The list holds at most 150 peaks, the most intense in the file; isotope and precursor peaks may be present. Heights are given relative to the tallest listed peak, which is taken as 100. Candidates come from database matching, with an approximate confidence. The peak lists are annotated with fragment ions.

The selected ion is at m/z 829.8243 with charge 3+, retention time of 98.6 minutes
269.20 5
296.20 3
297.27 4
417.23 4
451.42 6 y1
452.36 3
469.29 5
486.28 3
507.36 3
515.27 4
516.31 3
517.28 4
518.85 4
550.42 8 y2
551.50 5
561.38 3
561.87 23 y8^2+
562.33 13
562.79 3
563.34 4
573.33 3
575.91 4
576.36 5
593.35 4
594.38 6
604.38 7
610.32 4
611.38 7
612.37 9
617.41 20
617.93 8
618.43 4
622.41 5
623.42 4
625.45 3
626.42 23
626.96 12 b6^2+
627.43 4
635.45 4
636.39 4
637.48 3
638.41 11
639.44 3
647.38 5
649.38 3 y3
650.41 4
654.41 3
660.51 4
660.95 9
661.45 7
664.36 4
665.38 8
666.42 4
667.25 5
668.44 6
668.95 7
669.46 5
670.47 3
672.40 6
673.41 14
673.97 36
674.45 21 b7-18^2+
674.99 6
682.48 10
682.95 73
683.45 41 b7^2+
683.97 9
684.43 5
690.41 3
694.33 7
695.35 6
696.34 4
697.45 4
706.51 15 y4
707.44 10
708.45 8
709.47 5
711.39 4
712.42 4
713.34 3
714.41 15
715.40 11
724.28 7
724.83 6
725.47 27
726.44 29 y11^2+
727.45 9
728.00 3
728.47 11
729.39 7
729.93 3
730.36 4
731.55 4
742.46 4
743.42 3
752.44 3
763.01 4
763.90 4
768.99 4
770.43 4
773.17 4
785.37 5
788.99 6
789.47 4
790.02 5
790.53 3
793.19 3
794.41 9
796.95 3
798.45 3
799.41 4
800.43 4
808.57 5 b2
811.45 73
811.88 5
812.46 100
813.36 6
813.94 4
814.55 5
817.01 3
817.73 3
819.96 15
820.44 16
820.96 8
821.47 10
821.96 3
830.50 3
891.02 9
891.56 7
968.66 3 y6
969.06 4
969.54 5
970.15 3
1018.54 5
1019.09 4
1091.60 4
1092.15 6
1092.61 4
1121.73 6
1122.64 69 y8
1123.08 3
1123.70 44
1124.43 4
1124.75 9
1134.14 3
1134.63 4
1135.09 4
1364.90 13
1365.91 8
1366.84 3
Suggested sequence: (itraq8)-K(itraq8)AEVN(deam)TIPGFDGVVK(itraq8)
ID confidence: possible, 60%
Not ruled out: (itraq8)-K(itraq8)AEVNTIPGFDGVVK(itraq8) with an M+1 precursor (unlikely, 35%)
Deamidation and a 13C precursor both add about 1 Da.
Protein match: Propionyl-CoA carboxylase alpha chain, mitochondrial (PCCA, P05165)
Observed mass: 2486.451 Da

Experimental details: The sample was prepared from Homo sapiens. Recorded for this sample: material: brain frontal lobe extract; clinical group: non-dementia postmortem; extract: streptavidin affinity capture eluate with biotinylated somatostatin peptide baits; mixed baits: SST28, SST14, SST14Δ7–10 control. Proteins were proteolysed with trypsin. MS instrument: Orbitrap Fusion ETD | fragmentation: CID. Fragments were measured at unit resolution, so match them within 0.5 m/z.